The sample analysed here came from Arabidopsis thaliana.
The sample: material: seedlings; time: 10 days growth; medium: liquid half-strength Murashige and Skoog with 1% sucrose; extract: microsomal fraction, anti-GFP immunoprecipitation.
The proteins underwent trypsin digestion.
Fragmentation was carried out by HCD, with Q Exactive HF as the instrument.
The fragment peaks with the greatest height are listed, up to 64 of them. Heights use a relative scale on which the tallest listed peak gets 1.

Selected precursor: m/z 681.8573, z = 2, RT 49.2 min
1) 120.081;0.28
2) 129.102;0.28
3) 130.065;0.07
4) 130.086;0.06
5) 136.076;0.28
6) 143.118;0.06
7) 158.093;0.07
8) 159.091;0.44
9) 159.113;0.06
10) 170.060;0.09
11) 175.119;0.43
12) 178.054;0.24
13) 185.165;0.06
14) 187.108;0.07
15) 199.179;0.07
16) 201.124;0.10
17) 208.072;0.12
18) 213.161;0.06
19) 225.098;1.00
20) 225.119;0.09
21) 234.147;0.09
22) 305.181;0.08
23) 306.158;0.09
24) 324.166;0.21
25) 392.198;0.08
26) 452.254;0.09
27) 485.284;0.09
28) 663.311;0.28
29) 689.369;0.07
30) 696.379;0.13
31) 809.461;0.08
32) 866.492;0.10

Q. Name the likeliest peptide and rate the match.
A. SHVTELPFFASK
Match confidence: almost certain

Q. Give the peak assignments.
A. 234.147 is y2, 305.181 is y3, 452.254 is y4, 696.379 is y6, 809.461 is y7, 225.098 is b2, 324.166 is b3, 129.102 is y1-H2O, 130.086 is y1-NH3, 306.158 is b3-H2O, 392.198 is PFF internal, 120.081 is imm(F)